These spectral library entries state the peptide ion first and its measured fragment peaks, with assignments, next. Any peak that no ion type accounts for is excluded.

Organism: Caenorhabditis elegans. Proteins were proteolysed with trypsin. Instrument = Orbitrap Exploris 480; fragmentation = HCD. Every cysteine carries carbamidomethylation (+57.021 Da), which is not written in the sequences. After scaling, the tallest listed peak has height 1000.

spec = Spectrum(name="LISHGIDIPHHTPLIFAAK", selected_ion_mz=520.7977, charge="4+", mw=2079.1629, Mz=[120.080, 129.102, 130.086, 147.112, 197.103, 199.180, 200.139, 201.123, 218.149, 219.112, 225.097, 227.175, 235.117, 239.113, 282.120, 289.186, 332.198, 380.242, 395.201, 436.253, 490.288, 499.295, 549.338, 567.820, 589.658, 607.344, 610.828, 616.351, 618.669, 652.344, 656.366, 661.350, 672.891, 709.878, 730.407, 736.398, 759.471, 766.416, 815.458, 849.479, 860.519, 979.561, 997.570, 1083.586], int=[416, 380, 235, 451, 131, 1000, 240, 94, 421, 106, 409, 268, 253, 110, 83, 345, 88, 158, 79, 765, 105, 188, 394, 128, 218, 160, 107, 286, 314, 185, 210, 419, 122, 124, 99, 586, 445, 413, 319, 164, 239, 78, 159, 114], annotation=["Imm-F", "y1-H2O", "y1-NH3", "y1", "int. SH-CO", "a2", "y2-H2O", "y2-NH3", "y2", "int. FA", "int. SH", "b2", "int. PH", "int. HT", "int. SHG", "y3", "int. IFA", "y7++", "int. ISHG", "y4", "y9-H2O++", "y9++", "y5", "y10++", "y16+++", "y11-H2O++", "b11++", "y11++", "y17+++", "b12-H2O++", "y18+++", "b12++", "y12++", "b13++", "y13++", "b7", "y7", "b14++", "y15++", "b8", "y8", "y9-H2O", "y9", "b10"])
Probability correct: 0.99